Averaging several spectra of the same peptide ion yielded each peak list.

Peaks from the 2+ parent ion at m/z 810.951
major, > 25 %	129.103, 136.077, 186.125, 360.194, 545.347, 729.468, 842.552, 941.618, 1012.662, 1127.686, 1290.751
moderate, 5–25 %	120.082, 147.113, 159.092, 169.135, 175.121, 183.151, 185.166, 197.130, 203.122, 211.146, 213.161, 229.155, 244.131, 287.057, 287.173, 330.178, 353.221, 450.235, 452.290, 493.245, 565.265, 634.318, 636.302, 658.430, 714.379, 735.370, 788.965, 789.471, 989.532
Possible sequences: {"TGKYD[Carboxy]AVIALGTVIR": "99%"}
Molecular formula: C72H121N19O23 | Calculated mass: 1619.8883 Da | Bond coverage: 9 of 14 | Source protein: 6,7-dimethyl-8-ribityllumazine synthase (ribE, P61714) | Species: Escherichia coli | Stretches of unproven order: T1-K3, G11-I14
Fragment assignments: 175.12 (y1) | 545.35 (y5) | 658.43 (y6) | 729.47 (y7) | 842.55 (y8) | 941.62 (y9) | 1012.66 (y10) | 287.17 (b3) | 450.24 (b4) | 136.08 (immonium Y)

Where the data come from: The sample under study is from Escherichia coli. Fragmentation used: HCD.